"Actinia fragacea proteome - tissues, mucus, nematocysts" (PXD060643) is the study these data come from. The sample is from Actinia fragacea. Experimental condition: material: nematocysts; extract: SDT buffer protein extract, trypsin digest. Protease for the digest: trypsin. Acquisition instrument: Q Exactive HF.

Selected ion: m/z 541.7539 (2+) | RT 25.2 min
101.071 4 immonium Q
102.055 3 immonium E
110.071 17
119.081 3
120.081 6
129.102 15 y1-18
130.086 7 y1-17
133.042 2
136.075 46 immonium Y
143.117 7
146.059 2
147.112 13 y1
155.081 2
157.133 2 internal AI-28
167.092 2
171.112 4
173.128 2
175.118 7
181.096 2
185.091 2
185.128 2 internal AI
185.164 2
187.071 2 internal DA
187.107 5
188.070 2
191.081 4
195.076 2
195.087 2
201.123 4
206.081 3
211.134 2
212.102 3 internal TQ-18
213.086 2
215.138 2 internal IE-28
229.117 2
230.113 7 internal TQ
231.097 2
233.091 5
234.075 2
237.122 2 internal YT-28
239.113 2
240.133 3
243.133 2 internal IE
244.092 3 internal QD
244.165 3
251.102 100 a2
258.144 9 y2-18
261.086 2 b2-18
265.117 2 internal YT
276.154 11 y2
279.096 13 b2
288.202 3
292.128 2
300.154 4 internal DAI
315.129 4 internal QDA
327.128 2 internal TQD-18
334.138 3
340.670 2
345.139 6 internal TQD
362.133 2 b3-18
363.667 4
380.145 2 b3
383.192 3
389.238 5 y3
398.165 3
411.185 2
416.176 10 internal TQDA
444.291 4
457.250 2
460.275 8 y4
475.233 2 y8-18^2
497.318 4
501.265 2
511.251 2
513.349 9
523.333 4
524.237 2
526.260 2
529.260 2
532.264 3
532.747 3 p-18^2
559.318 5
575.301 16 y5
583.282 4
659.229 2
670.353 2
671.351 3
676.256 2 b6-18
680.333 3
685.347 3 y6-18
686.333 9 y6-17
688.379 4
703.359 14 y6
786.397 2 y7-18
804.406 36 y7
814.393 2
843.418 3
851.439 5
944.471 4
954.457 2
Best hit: DYTQDAIEK (0.99)
PTMs: none; Formula: C46H71N11O19; Error: +0.4 ppm; Explained intensity: 65%; Cleavages seen: 7 of 8; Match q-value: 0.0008; Source protein: Enoyl-CoA delta isomerase 1, mitochondrial (LOC116295374, A0A6P8HUE9); Protein positions: 277-285